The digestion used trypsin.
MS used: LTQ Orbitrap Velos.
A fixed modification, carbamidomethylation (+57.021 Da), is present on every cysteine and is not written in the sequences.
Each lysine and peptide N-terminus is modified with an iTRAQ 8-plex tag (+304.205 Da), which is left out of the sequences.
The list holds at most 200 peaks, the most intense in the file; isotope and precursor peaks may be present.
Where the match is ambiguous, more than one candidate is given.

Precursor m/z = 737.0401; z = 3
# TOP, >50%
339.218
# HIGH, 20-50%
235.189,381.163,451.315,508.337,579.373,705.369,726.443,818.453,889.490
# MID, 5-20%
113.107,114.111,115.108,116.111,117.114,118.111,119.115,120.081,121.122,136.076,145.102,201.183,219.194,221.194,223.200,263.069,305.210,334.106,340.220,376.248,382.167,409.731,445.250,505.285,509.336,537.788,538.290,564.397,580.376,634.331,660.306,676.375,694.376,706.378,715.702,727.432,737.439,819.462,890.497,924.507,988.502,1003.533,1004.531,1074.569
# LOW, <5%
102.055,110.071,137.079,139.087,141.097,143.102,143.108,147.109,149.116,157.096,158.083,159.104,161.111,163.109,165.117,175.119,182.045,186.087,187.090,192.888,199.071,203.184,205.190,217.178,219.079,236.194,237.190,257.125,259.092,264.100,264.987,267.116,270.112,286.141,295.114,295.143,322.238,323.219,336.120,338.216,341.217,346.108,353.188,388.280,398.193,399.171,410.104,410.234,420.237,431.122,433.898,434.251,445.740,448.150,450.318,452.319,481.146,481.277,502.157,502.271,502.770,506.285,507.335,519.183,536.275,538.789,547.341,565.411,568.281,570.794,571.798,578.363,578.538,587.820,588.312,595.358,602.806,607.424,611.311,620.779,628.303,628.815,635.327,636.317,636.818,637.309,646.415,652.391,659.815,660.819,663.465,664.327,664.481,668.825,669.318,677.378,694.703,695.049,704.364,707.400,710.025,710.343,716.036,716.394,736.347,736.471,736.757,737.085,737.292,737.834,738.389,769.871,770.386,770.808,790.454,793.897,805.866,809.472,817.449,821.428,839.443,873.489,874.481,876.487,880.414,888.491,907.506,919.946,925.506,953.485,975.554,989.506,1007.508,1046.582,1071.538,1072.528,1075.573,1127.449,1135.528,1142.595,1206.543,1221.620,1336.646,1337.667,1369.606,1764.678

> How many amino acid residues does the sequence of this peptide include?
Residue count: 15.

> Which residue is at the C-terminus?
It is lysine (K).

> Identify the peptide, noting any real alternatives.
AEEALANAM[+15.9949]DM[+15.9949]FAGK
How sure: 99%

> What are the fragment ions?
102.055,immonium E
113.107,tag reporter
114.111,tag reporter
115.108,tag reporter
116.111,tag reporter
117.114,tag reporter
118.111,tag reporter
119.115,tag reporter
121.122,tag reporter
257.125,internal ANA
305.210,whole tag
334.106,internal AM[+15.9949]D
376.248,b1
410.104,internal M[+15.9949]DM[+15.9949]
448.150,internal NAM[+15.9949]D
451.315,y1
452.319,y1 isotope
505.285,b2
506.285,b2 isotope
508.337,y2
509.336,y2 isotope
579.373,y3
580.376,y3 isotope
628.815,y9-CH4SO++
634.331,b3
660.819,y9++
677.378,a4
705.369,b4
706.378,b4 isotope
715.702,parent-CH4SO+++
716.036,parent-CH4SO+++ isotope
726.443,y4
790.454,a5
818.453,b5
819.462,b5 isotope
889.490,b6
890.497,b6 isotope
924.507,y6-CH4SO
925.506,y6-CH4SO isotope
988.502,y6
989.506,y6 isotope
1003.533,b7
1004.531,b7 isotope
1071.538,y7-CH4SO
1074.569,b8
1075.573,b8 isotope
1135.528,y7

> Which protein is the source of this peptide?
threonine--tRNA ligase (PTTT1_LOCUS45069, A0A8J9SDB7), residues 198 to 212.

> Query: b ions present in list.
b1, b2, b3, b4, b5, b6, b7 and b8.